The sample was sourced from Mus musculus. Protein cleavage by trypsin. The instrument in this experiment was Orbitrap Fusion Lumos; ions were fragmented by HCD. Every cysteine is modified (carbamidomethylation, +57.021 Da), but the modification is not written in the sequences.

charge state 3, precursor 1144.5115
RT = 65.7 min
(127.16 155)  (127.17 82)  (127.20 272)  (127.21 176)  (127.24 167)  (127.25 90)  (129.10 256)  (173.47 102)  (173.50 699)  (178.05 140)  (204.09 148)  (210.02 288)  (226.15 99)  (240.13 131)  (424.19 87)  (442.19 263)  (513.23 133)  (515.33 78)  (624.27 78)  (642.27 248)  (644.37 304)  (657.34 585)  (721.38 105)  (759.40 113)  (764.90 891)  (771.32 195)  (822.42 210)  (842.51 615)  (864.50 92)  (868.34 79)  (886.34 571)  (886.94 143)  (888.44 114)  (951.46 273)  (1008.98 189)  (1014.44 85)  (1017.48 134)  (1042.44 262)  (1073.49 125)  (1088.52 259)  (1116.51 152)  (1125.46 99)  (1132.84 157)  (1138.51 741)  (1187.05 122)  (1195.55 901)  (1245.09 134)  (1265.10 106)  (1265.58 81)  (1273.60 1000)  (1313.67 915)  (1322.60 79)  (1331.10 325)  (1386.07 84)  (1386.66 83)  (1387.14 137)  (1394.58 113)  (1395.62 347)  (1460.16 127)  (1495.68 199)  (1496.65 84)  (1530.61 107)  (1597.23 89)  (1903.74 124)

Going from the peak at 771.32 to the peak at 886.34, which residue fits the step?
The interval measures 115.02 and matches aspartate (D), residue mass 115.03.

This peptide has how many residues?
Length: 31 residues.

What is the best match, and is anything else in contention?
[Gln->pyro-Glu]-QKSDAEEDGVTGSQDEEDSKPKAEEDEILNR
Match confidence: 0.99

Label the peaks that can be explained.
226.15: int(KP)
240.13: b2+
424.19: b4-H2O+
442.19: b4+
513.23: b5+
515.33: y4+
624.27: b6-H2O+
642.27: b6+
644.37: y5+
657.34: y11++
721.38: y12++
759.40: y6+
764.90: y13++
771.32: b7+
822.42: y14++
868.34: b8-H2O+
886.34: b8+
886.94: y15++
888.44: y7+
951.46: y16++
1008.98: y17++
1014.44: a10+
1017.48: y8+
1042.44: b10+
1088.52: y9+
1116.51: y19++
1125.46: b11-H2O+
1138.51: precursor-H2O+++
1187.05: y21-NH3++
1195.55: y21++
1245.09: y22++
1265.10: y23-NH3++
1273.60: y23++
1313.67: y11+
1322.60: y24-NH3++
1331.10: y24++
1386.07: b26-NH3++
1387.14: y25-NH3++
1394.58: b26++
1395.62: y25++
1460.16: y26++
1495.68: y27++
1530.61: b15+
1903.74: b18+

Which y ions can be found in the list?
y4, y5, y6, y7, y8, y9, y11, y12, y13, y14, y15, y16, y17, y19, y21, y22, y23, y24, y25, y26 and y27.

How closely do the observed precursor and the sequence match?
Computed m/z 1144.5117, giving -0.2 ppm error.